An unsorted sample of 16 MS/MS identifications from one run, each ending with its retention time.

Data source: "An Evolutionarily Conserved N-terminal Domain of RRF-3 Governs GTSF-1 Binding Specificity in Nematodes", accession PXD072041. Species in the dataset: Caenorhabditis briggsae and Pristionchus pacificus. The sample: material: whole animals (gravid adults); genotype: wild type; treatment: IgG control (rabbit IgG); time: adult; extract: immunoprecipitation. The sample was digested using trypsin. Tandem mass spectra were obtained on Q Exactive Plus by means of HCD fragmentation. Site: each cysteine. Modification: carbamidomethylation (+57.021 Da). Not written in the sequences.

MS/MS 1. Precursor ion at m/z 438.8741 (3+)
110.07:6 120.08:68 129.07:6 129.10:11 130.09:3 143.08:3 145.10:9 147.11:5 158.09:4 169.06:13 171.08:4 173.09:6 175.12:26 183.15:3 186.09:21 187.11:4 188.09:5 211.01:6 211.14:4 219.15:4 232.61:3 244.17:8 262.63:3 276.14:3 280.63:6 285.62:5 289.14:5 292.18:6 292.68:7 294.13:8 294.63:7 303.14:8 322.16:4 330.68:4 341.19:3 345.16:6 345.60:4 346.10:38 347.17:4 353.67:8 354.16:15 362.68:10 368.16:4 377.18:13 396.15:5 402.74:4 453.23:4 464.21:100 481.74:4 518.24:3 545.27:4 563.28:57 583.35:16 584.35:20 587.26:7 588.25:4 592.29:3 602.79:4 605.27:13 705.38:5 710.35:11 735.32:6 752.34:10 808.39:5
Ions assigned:
mz,ion
175.12,y1 +R
377.18,y3 +SD
464.21,y4 +S
232.61,y4(2+)
563.28,y5 +V
710.35,y6 +F
276.14,b2 +M(+15.99)K
518.24,b4 +QN
605.27,b5 +S
303.14,b5(2+)
752.34,b6 +F
158.09,y1-NH3
545.27,y5-H2O
347.17,y6-NH3(2+)
587.26,b5-H2O
294.13,b5-H2O(2+)
294.63,b5-NH3(2+)
735.32,b6-NH3
368.16,b6-NH3(2+)
187.11,int VS
120.08,imm. F
Best match: M(+15.99)KQNSFVSSDR
Conf.: 0.99
RT: 21.6 min

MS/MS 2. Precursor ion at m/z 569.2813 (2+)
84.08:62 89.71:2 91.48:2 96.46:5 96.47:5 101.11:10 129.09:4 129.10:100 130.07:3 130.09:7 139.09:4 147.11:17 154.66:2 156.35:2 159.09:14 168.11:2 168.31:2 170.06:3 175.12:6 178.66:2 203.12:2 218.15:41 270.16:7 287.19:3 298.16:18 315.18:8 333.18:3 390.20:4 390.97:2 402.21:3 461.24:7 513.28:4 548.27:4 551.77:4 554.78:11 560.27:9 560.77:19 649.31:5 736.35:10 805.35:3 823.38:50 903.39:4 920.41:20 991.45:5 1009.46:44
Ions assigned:
mz,ion
147.11,y1 +K
218.15,y2 +A
333.18,y3 +D
390.20,y4 +G
461.24,y5 +A
548.27,y6 +S
649.31,y7 +T
736.35,y8 +S
823.38,y9 +S
1009.46,y10 +W
315.18,b2 +KW
402.21,b3 +S
920.41,b9
991.45,b10 +A
129.10,y1-H2O
130.09,y1-NH3
298.16,b2-NH3
903.39,b9-NH3
101.11,a1
287.19,a2
560.27,precursor-H2O(2+)
560.77,precursor-NH3(2+)
84.08,imm. K-NH3
159.09,imm. W
Best match: KWSSTSAGDAK
Conf.: 0.99
RT: 16.1 min

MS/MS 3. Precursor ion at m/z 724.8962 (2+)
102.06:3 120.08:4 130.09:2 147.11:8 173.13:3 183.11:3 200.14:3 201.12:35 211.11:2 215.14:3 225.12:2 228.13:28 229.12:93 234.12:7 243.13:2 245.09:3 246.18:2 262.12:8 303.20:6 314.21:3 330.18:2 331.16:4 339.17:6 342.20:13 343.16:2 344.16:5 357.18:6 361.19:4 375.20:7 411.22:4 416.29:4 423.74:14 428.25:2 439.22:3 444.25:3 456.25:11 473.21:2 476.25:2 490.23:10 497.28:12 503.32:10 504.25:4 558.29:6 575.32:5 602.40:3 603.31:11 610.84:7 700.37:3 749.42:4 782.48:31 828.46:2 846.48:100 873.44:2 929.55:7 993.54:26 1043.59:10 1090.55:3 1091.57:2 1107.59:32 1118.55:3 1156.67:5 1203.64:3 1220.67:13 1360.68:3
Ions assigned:
mz,ion
147.11,y1 +K
246.18,y2 +V
303.20,y3 +G
416.29,y4 +L
503.32,y5 +S
749.42,y7 +M(+15.99)V
846.48,y8 +P
423.74,y8(2+)
993.54,y9 +F
497.28,y9(2+)
1107.59,y10 +N
1220.67,y11 +I
610.84,y11(2+)
229.12,b2 +VE
342.20,b3 +I
456.25,b4 +N
603.31,b5 +F
700.37,b6 +P
130.09,y1-NH3
782.48,y8-CH4SO
828.46,y8-H2O
929.55,y9-CH4SO
1043.59,y10-CH4SO
1156.67,y11-CH4SO
1203.64,y11-NH3
211.11,b2-H2O
439.22,b4-NH3
201.12,a2
314.21,a3
428.25,a4
575.32,a5
200.14,int IN-CO
215.14,int EI-CO
225.12,int EI-H2O
228.13,int IN
234.12,int NF-CO
243.13,int EI
245.09,int PM(+15.99)
262.12,int NF
339.17,int EIN-H2O
344.16,int PM(+15.99)V
357.18,int EIN
375.20,int INF
504.25,int EINF
102.06,imm. E
120.08,imm. F
Best match: VEINFPM(+15.99)VSLGVK
Conf.: 0.99
RT: 85.0 min

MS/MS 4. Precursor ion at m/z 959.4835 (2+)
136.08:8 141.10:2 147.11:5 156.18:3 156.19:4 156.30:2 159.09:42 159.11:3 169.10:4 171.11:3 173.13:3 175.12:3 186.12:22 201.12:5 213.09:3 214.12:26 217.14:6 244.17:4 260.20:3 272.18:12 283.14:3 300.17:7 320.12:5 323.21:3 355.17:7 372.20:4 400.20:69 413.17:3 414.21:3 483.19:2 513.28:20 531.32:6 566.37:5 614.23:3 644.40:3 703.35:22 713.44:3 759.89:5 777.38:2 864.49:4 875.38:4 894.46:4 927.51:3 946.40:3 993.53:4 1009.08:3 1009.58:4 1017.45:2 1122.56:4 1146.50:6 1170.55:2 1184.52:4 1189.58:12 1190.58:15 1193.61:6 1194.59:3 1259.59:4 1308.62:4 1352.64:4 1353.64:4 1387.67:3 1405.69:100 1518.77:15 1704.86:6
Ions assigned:
mz,ion
147.11,y1 +K
260.20,y2 +I
531.32,y5 +AAE
644.40,y6 +I
864.49,y8 +GY
993.53,y9 +E
1122.56,y10 +E
1193.61,y11 +A
1308.62,y12 +D
1405.69,y13 +P
703.35,y13(2+)
1518.77,y14 +L
759.89,y14(2+)
1704.86,y15 +W
214.12,b2 +NV
400.20,b3 +W
513.28,b4 +L
186.12,a2
372.20,a3
213.09,int PD
272.18,int WL-CO
300.17,int WL
413.17,int PDAE
136.08,imm. Y
159.09,imm. W
Best match: NVWLPDAEEGYIAAEIK
Conf.: 0.99
RT: 86.9 min

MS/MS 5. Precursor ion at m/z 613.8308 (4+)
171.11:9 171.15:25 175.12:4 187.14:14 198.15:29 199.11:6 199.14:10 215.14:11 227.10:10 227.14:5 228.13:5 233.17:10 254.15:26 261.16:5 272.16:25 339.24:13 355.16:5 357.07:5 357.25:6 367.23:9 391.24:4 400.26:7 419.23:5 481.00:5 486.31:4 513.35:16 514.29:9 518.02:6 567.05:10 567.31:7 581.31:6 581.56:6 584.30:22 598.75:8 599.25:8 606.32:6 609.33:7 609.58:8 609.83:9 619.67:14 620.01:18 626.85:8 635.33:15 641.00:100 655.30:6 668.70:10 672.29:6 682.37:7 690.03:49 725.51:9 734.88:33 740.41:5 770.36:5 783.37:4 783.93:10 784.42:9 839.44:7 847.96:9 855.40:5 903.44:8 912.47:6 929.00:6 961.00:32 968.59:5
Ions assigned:
mz,ion
175.12,y1 +R
400.26,y3 +KP
513.35,y4 +I
725.51,y6 +IV
968.59,y8 +NE
626.85,y10(2+) +HM(+15.99)
740.41,y12(2+) +VQ
783.93,y13(2+) +S
847.96,y14(2+) +Q
912.47,y15(2+) +E
961.00,y16(2+) +P
641.00,y16(3+)
690.03,y17(3+) +F
171.11,b2 +LG
272.16,b3 +T
682.37,y11-NH3(2+)
839.44,y14-NH3(2+)
929.00,y16-CH4SO(2+)
254.15,b3-H2O
367.23,b4-H2O
855.40,b15-H2O(2+)
609.33,precursor-H2O(4+)
609.58,precursor-NH3(4+)
187.14,int TL-CO
199.11,int PE-CO
215.14,int TL
227.10,int PE
228.13,int VQ
233.17,int LF-CO
261.16,int LF
339.24,int IKP
355.16,int PEQ
419.23,int GTLF
609.83,precursor-NH3(4+) isotope
Best match: LGTLFPEQSVQHM(+15.99)NEIVIKPR
Conf.: 0.99
RT: 75.1 min

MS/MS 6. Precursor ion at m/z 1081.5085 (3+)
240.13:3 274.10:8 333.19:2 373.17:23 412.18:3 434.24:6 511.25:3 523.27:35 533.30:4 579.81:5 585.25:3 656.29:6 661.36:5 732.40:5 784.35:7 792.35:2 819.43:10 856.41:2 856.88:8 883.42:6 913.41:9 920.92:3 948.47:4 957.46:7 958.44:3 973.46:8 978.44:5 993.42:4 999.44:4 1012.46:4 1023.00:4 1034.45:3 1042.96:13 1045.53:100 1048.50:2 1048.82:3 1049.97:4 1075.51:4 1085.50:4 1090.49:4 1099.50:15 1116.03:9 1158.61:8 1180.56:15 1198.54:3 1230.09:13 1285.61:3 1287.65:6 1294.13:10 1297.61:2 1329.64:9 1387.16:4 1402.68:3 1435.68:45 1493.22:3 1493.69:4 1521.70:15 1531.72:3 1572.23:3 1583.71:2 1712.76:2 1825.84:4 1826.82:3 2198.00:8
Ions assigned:
mz,ion
333.19,y3 +ASR
434.24,y4 +T
533.30,y5 +V
661.36,y6 +Q
732.40,y7 +A
819.43,y8 +S
948.47,y9 +E
1045.53,y10 +P
523.27,y10(2+)
1158.61,y11 +L
579.81,y11(2+)
1287.65,y12 +E
1402.68,y13 +D
1531.72,y14 +E
973.46,y17(2+) +REE
1023.00,y18(2+) +V
1116.03,y19(2+) +W
1180.56,y20(2+) +E
1230.09,y21(2+) +V
1294.13,y22(2+) +Q
1329.64,y23(2+) +A
1387.16,y24(2+) +D
1435.68,y25(2+) +P
1521.70,y27(2+) +GD
1572.23,y28(2+) +T
373.17,b4
585.25,b6 +PD
656.29,b7 +A
784.35,b8 +Q
883.42,b9 +V
1012.46,b10 +E
1198.54,b11 +W
1297.61,b12 +V
856.41,b15(2+) +REE
920.92,b16(2+) +E
978.44,b17(2+) +D
1042.96,b18(2+) +E
2198.00,b19 +L
1099.50,b19(2+)
1285.61,y22-NH3(2+)
240.13,b3-H2O
1090.49,b19-H2O(2+)
1075.51,precursor-H2O(3+)
274.10,int TGD
412.18,int PDAQ
511.25,int PDAQV
Best match: VTGDPDAQVEWVREEEDELPESAQVTASR
Conf.: 0.99
RT: 81.5 min

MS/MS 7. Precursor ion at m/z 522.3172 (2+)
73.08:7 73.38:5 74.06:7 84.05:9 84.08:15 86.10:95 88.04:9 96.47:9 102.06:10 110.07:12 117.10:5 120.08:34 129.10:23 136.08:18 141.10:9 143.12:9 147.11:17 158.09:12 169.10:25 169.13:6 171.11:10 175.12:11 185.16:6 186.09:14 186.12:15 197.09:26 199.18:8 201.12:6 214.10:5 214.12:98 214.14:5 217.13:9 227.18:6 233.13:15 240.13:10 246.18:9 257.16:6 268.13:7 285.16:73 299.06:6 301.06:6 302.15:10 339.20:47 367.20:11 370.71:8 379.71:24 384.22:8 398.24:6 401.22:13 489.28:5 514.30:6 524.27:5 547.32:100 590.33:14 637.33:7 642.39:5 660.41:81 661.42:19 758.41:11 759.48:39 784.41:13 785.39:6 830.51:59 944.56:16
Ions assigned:
mz,ion
147.11,y1 +K
246.18,y2 +V
547.32,y5 +PGF
660.41,y6 +L
759.48,y7 +V
830.51,y8 +A
944.56,y9 +N
214.12,b2 +VN
285.16,b3 +A
384.22,b4 +V
129.10,y1-H2O
197.09,b2-NH3
268.13,b3-NH3
367.20,b4-NH3
186.12,a2
257.16,a3
143.12,int AV-CO
158.09,int NA-CO
171.11,int AV
186.09,int NA
302.15,int PGF
398.24,int NAVL
401.22,int PGFV
84.08,imm. K-NH3
86.10,imm. L/I
120.08,imm. F
Best match: VNAVLPGFVK
Conf.: 0.99
RT: 77.3 min

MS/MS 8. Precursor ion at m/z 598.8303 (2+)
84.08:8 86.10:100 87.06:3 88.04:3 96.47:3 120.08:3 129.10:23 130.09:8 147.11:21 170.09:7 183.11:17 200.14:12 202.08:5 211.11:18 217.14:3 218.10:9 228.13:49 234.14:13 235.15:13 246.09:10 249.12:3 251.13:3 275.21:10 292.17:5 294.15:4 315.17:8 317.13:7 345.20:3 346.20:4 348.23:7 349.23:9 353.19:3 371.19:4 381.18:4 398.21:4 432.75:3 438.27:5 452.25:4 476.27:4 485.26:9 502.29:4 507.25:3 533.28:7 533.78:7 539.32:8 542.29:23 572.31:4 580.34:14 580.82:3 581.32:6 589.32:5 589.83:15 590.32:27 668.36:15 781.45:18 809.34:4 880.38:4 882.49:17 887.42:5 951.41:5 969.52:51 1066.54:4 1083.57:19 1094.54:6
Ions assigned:
mz,ion
147.11,y1 +K
275.21,y2 +K
438.27,y3 +Y
539.32,y4 +T
668.36,y5 +E
781.45,y6 +L
882.49,y7 +T
969.52,y8 +S
485.26,y8(2+)
1083.57,y9 +N
542.29,y9(2+)
228.13,b2 +LN
315.17,b3 +S
129.10,y1-H2O
130.09,y1-NH3
432.75,y7-H2O(2+)
1066.54,y9-NH3
533.28,y9-H2O(2+)
211.11,b2-NH3
398.21,b4-H2O
200.14,a2
589.83,precursor-H2O(2+)
590.32,precursor-NH3(2+)
202.08,int NS
292.17,int YK
84.08,imm. K-NH3
86.10,imm. L/I
87.06,imm. N
533.78,y9-H2O(2+) isotope
Best match: LNSTLETYKK
Conf.: 0.99
RT: 32.8 min

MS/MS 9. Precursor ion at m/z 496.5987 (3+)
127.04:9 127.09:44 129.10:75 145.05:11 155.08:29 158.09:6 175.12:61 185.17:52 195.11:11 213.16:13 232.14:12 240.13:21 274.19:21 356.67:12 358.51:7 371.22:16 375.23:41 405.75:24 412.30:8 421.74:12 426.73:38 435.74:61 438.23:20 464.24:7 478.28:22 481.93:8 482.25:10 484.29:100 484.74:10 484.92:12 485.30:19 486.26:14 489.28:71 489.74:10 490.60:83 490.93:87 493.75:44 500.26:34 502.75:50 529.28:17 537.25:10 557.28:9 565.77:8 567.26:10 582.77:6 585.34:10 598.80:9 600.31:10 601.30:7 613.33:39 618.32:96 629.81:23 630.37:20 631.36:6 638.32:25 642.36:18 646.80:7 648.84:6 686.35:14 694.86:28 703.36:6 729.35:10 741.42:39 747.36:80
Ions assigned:
mz,ion
175.12,y1 +R
274.19,y2 +V
375.23,y3 +T
489.28,y4 +N
618.32,y5 +E
747.36,y6 +E
438.23,y7(2+) +K
502.75,y8(2+) +E
638.32,y10(2+) +RD
694.86,y11(2+) +I
213.16,b2 +VI
484.29,b4 +RD
613.33,b5 +E
741.42,b6 +K
371.22,b6(2+)
435.74,b7(2+) +E
500.26,b8(2+) +E
557.28,b9(2+) +N
158.09,y1-NH3
600.31,y5-H2O
601.30,y5-NH3
729.35,y6-H2O
493.75,y8-H2O(2+)
629.81,y10-NH3(2+)
686.35,y11-NH3(2+)
426.73,b7-H2O(2+)
598.80,b10-H2O(2+)
185.17,a2
585.34,a5
490.60,precursor-H2O(3+)
490.93,precursor-NH3(3+)
529.28,int RDEK
Best match: VIRDEKEENTVR
Conf.: 0.99
RT: 17.8 min

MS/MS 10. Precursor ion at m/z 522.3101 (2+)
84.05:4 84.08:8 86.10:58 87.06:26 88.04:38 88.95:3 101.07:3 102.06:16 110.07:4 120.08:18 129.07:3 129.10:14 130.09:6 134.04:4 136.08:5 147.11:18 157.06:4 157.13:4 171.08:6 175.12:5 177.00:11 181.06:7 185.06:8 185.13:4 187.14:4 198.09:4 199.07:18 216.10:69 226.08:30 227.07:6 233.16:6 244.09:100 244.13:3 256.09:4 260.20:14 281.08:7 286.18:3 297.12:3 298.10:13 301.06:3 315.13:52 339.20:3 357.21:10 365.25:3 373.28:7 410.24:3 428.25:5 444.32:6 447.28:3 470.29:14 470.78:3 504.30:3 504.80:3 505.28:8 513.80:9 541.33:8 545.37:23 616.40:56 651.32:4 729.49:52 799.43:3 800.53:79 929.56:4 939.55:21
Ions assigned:
mz,ion
147.11,y1 +K
260.20,y2 +L
373.28,y3 +I
444.32,y4 +A
545.37,y5 +T
616.40,y6 +A
729.49,y7 +L
365.25,y7(2+)
800.53,y8 +A
244.09,b2 +NE
315.13,b3 +A
129.10,y1-H2O
130.09,y1-NH3
226.08,b2-H2O
227.07,b2-NH3
297.12,b3-H2O
298.10,b3-NH3
87.06,a1
216.10,a2
513.80,precursor-NH3(2+)
157.13,int AL-CO
185.13,int AL
244.13,int ATA
286.18,int LAT
357.21,int ALAT
84.05,imm. E-H2O
84.08,imm. K-NH3
86.10,imm. L/I
102.06,imm. E
Best match: NEALATAILK
Conf.: 0.99
RT: 69.6 min

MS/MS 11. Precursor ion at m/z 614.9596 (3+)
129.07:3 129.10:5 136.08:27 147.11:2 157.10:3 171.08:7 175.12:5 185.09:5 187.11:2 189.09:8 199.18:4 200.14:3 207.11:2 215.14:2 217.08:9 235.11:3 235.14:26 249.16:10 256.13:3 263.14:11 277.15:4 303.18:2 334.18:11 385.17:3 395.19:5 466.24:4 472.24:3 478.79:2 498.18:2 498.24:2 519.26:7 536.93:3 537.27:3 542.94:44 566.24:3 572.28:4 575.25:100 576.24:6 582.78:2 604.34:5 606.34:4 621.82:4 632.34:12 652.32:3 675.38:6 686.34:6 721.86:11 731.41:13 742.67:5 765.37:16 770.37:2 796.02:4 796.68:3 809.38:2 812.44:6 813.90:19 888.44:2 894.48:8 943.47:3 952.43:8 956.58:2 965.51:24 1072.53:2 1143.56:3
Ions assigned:
mz,ion
175.12,y1 +R
303.18,y3 +GA
604.34,y6 +TSI
675.38,y7 +A
812.44,y8 +H
943.47,y9 +M
472.24,y9(2+)
1072.53,y10 +E
1143.56,y11 +A
572.28,y11(2+)
621.82,y12(2+) +V
686.34,y13(2+) +E
721.86,y14(2+) +A
765.37,y15(2+) +S
813.90,y16(2+) +P
542.94,y16(3+)
217.08,b2 +TD
189.09,a2
256.13,int PSA
385.17,int PSAE
Best match: TDPSAEVAEMHATSIGAR
Conf.: 0.99
RT: 61.7 min

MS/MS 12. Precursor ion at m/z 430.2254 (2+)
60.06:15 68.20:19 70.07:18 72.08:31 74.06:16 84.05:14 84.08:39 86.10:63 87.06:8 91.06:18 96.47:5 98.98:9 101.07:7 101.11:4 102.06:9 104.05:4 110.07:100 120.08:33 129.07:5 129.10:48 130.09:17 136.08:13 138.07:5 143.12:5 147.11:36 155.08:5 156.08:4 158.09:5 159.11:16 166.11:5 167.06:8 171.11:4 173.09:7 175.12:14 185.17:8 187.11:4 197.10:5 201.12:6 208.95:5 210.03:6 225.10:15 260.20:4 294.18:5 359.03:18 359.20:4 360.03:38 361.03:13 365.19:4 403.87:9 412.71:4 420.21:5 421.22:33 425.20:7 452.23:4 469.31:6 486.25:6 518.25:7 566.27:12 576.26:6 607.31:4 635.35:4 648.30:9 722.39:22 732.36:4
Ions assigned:
mz,ion
147.11,y1 +K
294.18,y2 +F
635.35,y5 +LNN
722.39,y6 +S
225.10,b2 +HS
452.23,b4 +LN
566.27,b5 +N
129.10,y1-H2O
130.09,y1-NH3
197.10,a2
421.22,precursor-H2O(2+)
84.08,imm. K-NH3
86.10,imm. L/I
87.06,imm. N
101.11,imm. K
110.07,imm. H
120.08,imm. F
Best match: HSLNNFK
Conf.: 0.95
RT: 20.6 min

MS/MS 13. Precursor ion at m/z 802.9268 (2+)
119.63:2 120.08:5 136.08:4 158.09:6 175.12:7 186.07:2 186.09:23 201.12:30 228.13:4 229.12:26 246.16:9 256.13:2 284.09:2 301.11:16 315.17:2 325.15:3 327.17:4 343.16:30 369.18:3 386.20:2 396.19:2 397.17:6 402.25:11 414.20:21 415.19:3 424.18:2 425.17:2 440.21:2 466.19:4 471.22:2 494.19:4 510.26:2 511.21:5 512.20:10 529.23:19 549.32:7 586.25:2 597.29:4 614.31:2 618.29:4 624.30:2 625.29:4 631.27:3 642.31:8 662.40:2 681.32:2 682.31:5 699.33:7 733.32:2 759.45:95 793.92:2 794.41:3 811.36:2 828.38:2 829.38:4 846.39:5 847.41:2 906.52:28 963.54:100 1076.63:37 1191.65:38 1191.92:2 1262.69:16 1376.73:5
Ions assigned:
mz,ion
175.12,y1 +R
246.16,y2 +A
402.25,y4 +GV
549.32,y5 +F
662.40,y6 +L
759.45,y7 +P
906.52,y8 +F
963.54,y9 +G
1076.63,y10 +L
1191.65,y11 +D
1262.69,y12 +A
1376.73,y13 +N
229.12,b2 +DL
343.16,b3 +N
414.20,b4 +A
529.23,b5 +D
642.31,b6 +L
699.33,b7 +G
846.39,b8 +F
158.09,y1-NH3
325.15,b3-H2O
396.19,b4-H2O
397.17,b4-NH3
511.21,b5-H2O
512.20,b5-NH3
624.30,b6-H2O
625.29,b6-NH3
681.32,b7-H2O
682.31,b7-NH3
829.38,b8-NH3
201.12,a2
315.17,a3
386.20,a4
614.31,a6
793.92,precursor-H2O(2+)
794.41,precursor-NH3(2+)
186.09,int NA
228.13,int LN
301.11,int NAD
120.08,imm. F
Best match: DLNADLGFPLFGVAR
Conf.: 0.99
RT: 94.4 min

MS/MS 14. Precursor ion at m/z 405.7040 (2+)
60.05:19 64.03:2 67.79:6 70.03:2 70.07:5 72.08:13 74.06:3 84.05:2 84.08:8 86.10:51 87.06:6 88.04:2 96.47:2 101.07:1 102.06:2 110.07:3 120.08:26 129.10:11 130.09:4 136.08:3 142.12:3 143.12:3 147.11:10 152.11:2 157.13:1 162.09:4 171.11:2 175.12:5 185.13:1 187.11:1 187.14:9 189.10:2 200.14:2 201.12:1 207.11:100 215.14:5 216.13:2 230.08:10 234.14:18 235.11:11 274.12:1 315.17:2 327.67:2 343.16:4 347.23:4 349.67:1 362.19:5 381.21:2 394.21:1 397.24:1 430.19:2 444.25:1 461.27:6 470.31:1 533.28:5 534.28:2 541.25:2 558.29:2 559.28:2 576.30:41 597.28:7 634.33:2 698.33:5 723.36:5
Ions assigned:
mz,ion
147.11,y1 +K
234.14,y2 +S
347.23,y3 +I
461.27,y4 +N
576.30,y5 +D
723.36,y6 +F
362.19,y6(2+)
235.11,b2 +SF
129.10,y1-H2O
130.09,y1-NH3
216.13,y2-H2O
444.25,y4-NH3
558.29,y5-H2O
559.28,y5-NH3
60.05,a1
207.11,a2
201.12,int IS
230.08,int DN
315.17,int NIS
343.16,int DNI
430.19,int DNIS
84.08,imm. K-NH3
86.10,imm. L/I
87.06,imm. N
88.04,imm. D
120.08,imm. F
Best match: SFDNISK
Conf.: 0.99
RT: 33.1 min

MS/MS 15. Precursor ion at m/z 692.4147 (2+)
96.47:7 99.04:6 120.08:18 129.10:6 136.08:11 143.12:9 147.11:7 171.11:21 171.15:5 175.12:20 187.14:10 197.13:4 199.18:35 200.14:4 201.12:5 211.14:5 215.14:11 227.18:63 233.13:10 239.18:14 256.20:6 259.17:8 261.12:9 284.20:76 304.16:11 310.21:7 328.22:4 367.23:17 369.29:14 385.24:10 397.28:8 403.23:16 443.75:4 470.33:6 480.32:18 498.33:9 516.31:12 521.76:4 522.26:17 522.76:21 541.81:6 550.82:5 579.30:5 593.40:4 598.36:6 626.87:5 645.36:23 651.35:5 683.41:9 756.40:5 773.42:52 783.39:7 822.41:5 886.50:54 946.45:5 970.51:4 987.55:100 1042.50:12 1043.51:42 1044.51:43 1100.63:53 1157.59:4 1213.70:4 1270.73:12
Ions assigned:
mz,ion
175.12,y1 +R
304.16,y2 +E
403.23,y3 +V
516.31,y4 +I
645.36,y5 +E
773.42,y6 +Q
886.50,y7 +L
443.75,y7(2+)
987.55,y8 +T
1100.63,y9 +L
550.82,y9(2+)
1270.73,y11 +GI
171.11,b2 +IG
284.20,b3 +I
397.28,b4 +L
498.33,b5 +T
970.51,y8-NH3
541.81,y9-H2O(2+)
598.36,y10-H2O(2+)
626.87,y11-H2O(2+)
480.32,b5-H2O
593.40,b6-H2O
143.12,a2
256.20,a3
369.29,a4
470.33,a5
683.41,precursor-H2O(2+)
187.14,int LT-CO
197.13,int LT-H2O
199.18,int IL-CO
215.14,int LT
227.18,int IL
310.21,int ILT-H2O
328.22,int ILT
385.24,int GILT
Best match: IGILTLQEIVER
Conf.: 0.99
RT: 89.1 min

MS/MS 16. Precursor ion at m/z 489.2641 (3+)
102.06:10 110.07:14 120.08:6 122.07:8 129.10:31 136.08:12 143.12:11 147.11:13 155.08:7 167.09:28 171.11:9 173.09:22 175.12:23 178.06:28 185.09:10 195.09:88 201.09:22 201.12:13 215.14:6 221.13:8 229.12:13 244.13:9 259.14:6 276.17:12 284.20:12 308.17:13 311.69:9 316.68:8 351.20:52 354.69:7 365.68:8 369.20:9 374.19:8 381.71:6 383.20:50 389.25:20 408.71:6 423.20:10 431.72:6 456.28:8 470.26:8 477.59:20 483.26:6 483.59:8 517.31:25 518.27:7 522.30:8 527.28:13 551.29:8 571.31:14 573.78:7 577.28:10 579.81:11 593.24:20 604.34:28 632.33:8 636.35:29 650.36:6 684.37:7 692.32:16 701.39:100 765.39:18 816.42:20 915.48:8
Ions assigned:
mz,ion
175.12,y1 +R
276.17,y2 +T
389.25,y3 +I
517.31,y4 +Q
604.34,y5 +S
701.39,y6 +P
351.20,y6(2+)
816.42,y7 +D
408.71,y7(2+)
915.48,y8 +V
522.30,y9(2+) +K
579.81,y10(2+) +D
636.35,y11(2+) +L
470.26,y12(3+) +H
195.09,b2 +GH
308.17,b3 +L
423.20,b4 +D
551.29,b5 +K
650.36,b6 +V
765.39,b7 +D
383.20,b7(2+)
431.72,b8(2+) +P
259.14,y2-NH3
684.37,y6-NH3
316.68,b6-H2O(2+)
374.19,b7-H2O(2+)
167.09,a2
483.26,precursor-H2O(3+)
483.59,precursor-NH3(3+)
185.09,int PS
201.12,int LD-CO
215.14,int IT
229.12,int LD
244.13,int DK
456.28,int LDKV
527.28,int PSQIT
110.07,imm. H
Best match: GHLDKVDPSQITR
Conf.: 0.99
RT: 41.1 min